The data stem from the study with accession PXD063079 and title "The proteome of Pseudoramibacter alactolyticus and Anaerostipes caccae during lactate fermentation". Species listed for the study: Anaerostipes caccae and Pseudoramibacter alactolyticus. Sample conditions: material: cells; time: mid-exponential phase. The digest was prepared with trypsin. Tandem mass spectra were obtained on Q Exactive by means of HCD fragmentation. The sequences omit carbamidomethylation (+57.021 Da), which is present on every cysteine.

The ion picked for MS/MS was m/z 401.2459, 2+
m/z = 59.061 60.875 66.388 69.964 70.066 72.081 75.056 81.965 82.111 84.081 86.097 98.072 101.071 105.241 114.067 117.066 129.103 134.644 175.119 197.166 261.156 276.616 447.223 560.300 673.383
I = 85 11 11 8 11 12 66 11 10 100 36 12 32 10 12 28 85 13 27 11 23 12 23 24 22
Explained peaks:
mz,ion
84.081,K-NH3 immonium
86.097,L/I immonium
129.103,y1-H2O
261.156,y3
447.223,y5
560.300,y6
673.383,y7
Ranked matches:
* KLIADGGK (confidence 0.99)
Molecular formula: C35H64N10O11
Monoisotopic mass: 800.4756 Da
Mass error: +2.0 ppm
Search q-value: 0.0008
Protein's organism: Anaerostipes caccae